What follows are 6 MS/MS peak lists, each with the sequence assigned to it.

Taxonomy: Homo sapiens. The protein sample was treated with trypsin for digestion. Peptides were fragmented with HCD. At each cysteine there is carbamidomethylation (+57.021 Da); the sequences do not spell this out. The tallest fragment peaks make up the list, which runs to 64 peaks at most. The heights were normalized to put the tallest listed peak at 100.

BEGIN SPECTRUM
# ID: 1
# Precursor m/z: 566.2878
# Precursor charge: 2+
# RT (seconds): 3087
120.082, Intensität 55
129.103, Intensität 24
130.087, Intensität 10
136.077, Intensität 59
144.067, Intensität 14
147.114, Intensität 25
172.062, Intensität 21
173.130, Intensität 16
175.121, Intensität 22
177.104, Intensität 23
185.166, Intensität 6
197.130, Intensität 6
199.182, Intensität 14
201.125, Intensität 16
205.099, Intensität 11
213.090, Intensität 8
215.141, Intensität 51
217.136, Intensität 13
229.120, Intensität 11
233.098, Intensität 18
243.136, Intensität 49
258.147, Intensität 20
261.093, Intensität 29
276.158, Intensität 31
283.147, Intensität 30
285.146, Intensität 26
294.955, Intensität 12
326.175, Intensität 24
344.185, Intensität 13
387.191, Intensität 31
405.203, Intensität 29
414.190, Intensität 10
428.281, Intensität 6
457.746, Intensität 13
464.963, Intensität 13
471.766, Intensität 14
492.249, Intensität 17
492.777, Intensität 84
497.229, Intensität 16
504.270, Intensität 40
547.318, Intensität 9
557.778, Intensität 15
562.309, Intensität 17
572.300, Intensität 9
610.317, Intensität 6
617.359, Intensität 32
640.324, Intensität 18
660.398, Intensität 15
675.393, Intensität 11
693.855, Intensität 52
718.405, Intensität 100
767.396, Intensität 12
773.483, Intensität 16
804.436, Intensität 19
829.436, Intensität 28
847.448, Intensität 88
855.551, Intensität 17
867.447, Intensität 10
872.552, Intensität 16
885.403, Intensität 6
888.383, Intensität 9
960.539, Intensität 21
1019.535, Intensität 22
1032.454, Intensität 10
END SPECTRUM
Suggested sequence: (+42.01)-EIETLVEEK - 90%
Mods: acetylation on the N-terminus
Bonds covered: 8 of 8
Source protein: Prolyl 3-hydroxylase 1 (P3H1, Q32P28)
Residues: 427-435
Taxon: Homo sapiens
Fragment assignments: {"y1": 147.114, "y2": 276.158, "y3": 405.203, "y4": 504.270, "y5": 617.359, "y6": 718.405, "y7": 847.448, "y8": 960.539, "b1": 172.062, "b2": 285.146, "b3": 414.190, "y1-H2O": 129.103, "y1-NH3": 130.087, "y2-H2O": 258.147, "y3-H2O": 387.191, "y7-H2O": 829.436, "y8-H2O++": 471.766, "b4-H2O": 497.229, "b5-H2O": 610.317, "a1": 144.067, "prec-NH3++": 557.778, "int. IET-H2O": 326.175, "int. IET": 344.185}

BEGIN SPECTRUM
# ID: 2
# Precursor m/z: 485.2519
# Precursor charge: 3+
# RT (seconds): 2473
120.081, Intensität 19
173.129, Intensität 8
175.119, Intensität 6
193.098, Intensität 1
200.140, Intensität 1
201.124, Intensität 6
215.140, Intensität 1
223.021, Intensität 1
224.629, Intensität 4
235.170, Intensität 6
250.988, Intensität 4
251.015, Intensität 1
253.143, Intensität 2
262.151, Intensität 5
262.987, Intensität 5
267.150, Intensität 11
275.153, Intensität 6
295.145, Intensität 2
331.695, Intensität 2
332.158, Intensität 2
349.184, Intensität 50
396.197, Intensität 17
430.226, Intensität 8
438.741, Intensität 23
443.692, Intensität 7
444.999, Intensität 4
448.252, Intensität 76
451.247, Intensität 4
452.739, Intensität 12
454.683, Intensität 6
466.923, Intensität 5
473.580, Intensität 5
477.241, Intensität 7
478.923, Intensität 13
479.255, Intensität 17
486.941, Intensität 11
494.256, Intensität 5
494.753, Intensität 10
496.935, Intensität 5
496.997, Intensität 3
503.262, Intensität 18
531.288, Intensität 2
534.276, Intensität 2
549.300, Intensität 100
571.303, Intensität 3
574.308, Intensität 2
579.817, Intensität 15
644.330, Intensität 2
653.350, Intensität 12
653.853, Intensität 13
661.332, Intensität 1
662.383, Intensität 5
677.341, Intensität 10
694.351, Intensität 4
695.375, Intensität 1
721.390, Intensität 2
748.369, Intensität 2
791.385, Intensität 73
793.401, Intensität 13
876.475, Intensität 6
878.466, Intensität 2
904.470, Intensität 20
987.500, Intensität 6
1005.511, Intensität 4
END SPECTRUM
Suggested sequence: FFRPENITVSSR isolated at M+1 - 90%
Mods: none
Bonds covered: 10 of 11
Source protein: Trafficking protein particle complex subunit 8 (TRAPPC8, Q9Y2L5)
Residues: 1289-1300
Taxon: Homo sapiens
Fragment assignments: {"y1": 175.119, "y2": 262.151, "y3": 349.184, "y4": 448.252, "y4++": 224.629, "y5": 549.300, "y5++": 275.153, "y6": 662.383, "y6++": 331.695, "y10++": 579.817, "y11++": 653.350, "b2": 295.145, "b3": 451.247, "b5": 677.341, "b6": 791.385, "b6++": 396.197, "b7": 904.470, "b7++": 452.739, "b8": 1005.511, "b8++": 503.262, "y3-NH3": 332.158, "y5-H2O": 531.288, "y10-NH3++": 571.303, "b8-H2O": 987.500, "b8-H2O++": 494.256, "b8-NH3++": 494.753, "a2": 267.150, "a7": 876.475, "prec-H2O+++": 478.923, "prec-NH3+++": 479.255, "int. TV-CO": 173.129, "int. TV": 201.124, "int. IT": 215.140, "imm. F": 120.081, "y11++ 13C": 653.853}

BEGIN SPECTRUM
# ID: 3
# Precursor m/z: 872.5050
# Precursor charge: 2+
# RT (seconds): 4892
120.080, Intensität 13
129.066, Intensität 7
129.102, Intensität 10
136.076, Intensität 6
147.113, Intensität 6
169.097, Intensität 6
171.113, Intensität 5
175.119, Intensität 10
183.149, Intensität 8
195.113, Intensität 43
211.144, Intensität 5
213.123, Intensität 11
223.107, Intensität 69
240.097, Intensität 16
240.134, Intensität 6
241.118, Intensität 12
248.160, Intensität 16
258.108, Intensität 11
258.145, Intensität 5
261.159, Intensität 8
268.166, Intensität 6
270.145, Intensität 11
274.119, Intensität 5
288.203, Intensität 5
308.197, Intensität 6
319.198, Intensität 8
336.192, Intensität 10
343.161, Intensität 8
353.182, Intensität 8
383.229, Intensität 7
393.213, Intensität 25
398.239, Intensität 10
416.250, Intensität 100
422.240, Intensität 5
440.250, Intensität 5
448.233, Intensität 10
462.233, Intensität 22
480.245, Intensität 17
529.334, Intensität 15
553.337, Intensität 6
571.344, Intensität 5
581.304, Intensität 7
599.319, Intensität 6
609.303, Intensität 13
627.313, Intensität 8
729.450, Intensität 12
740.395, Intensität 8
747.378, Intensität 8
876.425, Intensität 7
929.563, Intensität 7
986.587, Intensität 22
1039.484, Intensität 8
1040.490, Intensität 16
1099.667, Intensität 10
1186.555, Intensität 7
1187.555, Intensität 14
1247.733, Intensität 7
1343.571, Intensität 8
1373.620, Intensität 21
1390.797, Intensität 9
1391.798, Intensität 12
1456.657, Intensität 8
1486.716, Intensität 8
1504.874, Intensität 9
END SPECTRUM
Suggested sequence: (+42.01)-TPIGSFLGSLSLLPATK - 90%
Mods: acetylation on the N-terminus
Bonds covered: 11 of 16
Source protein: Acetyl-CoA acetyltransferase, mitochondrial (ACAT1, P24752)
Residues: 50-66
Taxon: Homo sapiens
Fragment assignments: {"y1": 147.113, "y2": 248.160, "y3": 319.198, "y4": 416.250, "y5": 529.334, "y7": 729.450, "y9": 929.563, "y10": 986.587, "y11": 1099.667, "y14": 1390.797, "b2": 241.118, "y1-H2O": 129.102, "y4-H2O": 398.239, "b2-H2O": 223.107, "b3-H2O": 336.192, "b4-H2O": 393.213, "b5-H2O": 480.245, "b6-H2O": 627.313, "b7-H2O": 740.395, "a2": 213.123, "int. PA": 169.097, "int. IG": 171.113, "int. PI-CO": 183.149, "int. PI": 211.144, "int. IGS-H2O": 240.134, "int. IGS": 258.145, "int. FL": 261.159, "int. PIG": 268.166, "int. PAT": 270.145, "int. LPAT": 383.229, "imm. F": 120.080, "y14 13C": 1391.798}

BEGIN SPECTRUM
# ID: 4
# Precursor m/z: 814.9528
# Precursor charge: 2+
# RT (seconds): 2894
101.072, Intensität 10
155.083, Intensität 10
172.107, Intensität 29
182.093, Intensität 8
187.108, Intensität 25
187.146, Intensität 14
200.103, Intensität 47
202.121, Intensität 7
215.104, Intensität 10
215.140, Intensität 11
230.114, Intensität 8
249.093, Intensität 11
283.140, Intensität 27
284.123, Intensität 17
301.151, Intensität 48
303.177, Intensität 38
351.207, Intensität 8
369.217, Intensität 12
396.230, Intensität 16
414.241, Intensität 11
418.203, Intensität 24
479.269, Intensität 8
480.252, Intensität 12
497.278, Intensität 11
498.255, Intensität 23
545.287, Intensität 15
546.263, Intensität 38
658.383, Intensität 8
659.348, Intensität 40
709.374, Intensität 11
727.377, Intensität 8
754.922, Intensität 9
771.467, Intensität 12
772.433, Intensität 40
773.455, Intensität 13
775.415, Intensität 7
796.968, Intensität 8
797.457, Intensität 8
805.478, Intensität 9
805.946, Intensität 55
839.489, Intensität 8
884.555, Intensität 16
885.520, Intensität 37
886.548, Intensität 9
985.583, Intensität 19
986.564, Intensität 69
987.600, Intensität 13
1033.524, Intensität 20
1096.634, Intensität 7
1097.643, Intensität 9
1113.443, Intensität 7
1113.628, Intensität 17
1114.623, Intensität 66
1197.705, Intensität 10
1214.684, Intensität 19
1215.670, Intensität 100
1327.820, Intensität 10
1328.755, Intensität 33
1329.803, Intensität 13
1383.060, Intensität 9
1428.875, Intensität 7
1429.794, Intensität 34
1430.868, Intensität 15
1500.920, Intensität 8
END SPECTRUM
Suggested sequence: QATLTQTLLIQN(+0.98)GAR - 99%
Mods: deamidation on N12
Bonds covered: 11 of 14
Source protein: Integrin alpha-5 (ITGA5, P08648)
Residues: 567-581
Taxon: Homo sapiens
Fragment assignments: {"y3": 303.177, "y4": 418.203, "y5": 546.263, "y6": 659.348, "y7": 772.433, "y8": 885.520, "y9": 986.564, "y10": 1114.623, "y11": 1215.670, "y12": 1328.755, "y13": 1429.794, "b2": 200.103, "b3": 301.151, "b2-H2O": 182.093, "b3-H2O": 283.140, "b3-NH3": 284.123, "b5-H2O": 497.278, "b5-NH3": 498.255, "a1": 101.072, "a2": 172.107, "prec-H2O++": 805.946, "int. TL-CO": 187.146, "int. TL": 215.140, "int. TQ": 230.114}

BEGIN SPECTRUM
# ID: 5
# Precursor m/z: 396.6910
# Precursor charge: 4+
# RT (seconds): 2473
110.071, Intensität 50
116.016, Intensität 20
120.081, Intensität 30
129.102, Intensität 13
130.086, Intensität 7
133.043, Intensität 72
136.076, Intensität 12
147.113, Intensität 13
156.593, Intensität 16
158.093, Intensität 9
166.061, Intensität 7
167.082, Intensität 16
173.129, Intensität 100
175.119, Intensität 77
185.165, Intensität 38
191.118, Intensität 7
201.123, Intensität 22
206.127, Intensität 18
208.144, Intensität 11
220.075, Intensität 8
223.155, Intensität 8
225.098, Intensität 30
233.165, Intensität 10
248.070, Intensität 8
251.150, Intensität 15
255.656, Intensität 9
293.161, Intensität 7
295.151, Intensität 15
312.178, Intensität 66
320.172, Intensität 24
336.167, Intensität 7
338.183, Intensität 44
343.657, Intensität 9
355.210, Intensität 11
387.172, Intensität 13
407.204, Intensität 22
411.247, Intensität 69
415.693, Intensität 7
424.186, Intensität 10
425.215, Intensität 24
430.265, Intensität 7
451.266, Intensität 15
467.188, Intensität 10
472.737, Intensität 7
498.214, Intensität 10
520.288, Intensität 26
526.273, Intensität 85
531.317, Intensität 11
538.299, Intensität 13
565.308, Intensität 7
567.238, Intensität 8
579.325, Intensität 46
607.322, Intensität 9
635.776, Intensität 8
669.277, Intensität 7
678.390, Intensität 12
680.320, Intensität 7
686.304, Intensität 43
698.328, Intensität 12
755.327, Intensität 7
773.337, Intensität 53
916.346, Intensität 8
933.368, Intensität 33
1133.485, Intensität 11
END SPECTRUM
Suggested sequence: LSLHSLCSCDVHR - 99%
Mods: only the fixed ones
Bonds covered: 11 of 12
Source protein: Copine-6 (CPNE6, O95741)
Residues: 209-221
Taxon: Homo sapiens
Fragment assignments: {"y1": 175.119, "y2": 312.178, "y2++": 156.593, "y3": 411.247, "y3++": 206.127, "y4": 526.273, "y5": 686.304, "y5++": 343.657, "y6": 773.337, "y6++": 387.172, "y7": 933.368, "y7++": 467.188, "y9": 1133.485, "y10++": 635.776, "y10+++": 424.186, "b2": 201.123, "b4": 451.266, "b5": 538.299, "y1-NH3": 158.093, "y2-NH3": 295.151, "y5-NH3": 669.277, "y6-H2O": 755.327, "y7-NH3": 916.346, "b5-H2O": 520.288, "a2": 173.129, "int. CS-CO": 220.075, "int. LH-CO": 223.155, "int. HS": 225.098, "int. CS": 248.070, "int. LH": 251.150, "int. SLH-H2O": 320.172, "int. SLH": 338.183, "int. SLHS": 425.215, "int. HSLC": 498.214, "imm. H": 110.071, "imm. C(cam)": 133.043}

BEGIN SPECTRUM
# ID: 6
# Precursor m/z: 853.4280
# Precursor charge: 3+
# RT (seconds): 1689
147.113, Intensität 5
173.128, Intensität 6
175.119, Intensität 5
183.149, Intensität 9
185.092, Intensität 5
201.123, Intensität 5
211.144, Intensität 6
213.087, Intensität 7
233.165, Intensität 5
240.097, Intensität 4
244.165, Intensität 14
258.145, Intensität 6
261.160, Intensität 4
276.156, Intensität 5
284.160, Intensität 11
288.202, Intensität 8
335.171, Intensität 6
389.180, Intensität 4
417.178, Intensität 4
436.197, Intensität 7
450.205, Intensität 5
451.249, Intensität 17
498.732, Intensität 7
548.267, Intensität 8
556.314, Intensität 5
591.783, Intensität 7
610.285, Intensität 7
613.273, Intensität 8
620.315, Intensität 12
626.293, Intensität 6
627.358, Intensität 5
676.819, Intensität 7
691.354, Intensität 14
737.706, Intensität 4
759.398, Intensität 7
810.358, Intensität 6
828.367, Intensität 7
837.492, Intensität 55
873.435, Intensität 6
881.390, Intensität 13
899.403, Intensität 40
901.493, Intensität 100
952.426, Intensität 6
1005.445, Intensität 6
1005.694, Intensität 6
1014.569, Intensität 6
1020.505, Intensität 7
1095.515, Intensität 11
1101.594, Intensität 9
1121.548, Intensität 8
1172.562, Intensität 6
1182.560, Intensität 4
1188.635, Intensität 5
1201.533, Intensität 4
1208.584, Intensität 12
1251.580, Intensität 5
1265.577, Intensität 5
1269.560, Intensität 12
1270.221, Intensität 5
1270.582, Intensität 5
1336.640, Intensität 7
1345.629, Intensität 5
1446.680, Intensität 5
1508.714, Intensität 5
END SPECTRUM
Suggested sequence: MAAGGPGAGSAAPVSSTSSLPLAALNM(+15.99)R - 90%
Mods: oxidation on M27
Bonds covered: 13 of 27
Source protein: Myeloid differentiation primary response protein MyD88 (MYD88, Q99836)
Residues: 1-28
Taxon: Homo sapiens
Fragment assignments: {"y1": 175.119, "y3": 436.197, "y5": 620.315, "y6": 691.354, "y8": 901.493, "y8++": 451.249, "y9": 1014.569, "y10": 1101.594, "y11": 1188.635, "b8": 613.273, "b11": 828.367, "b12": 899.403, "b14": 1095.515, "b15": 1182.560, "y6-CH4SO": 627.358, "y8-CH4SO": 837.492, "b11-H2O": 810.358, "b12-H2O": 881.390, "b16-H2O": 1251.580, "int. SL-CO": 173.128, "int. LP-CO": 183.149, "int. SL": 201.123, "int. LP": 211.144, "int. PVS": 284.160}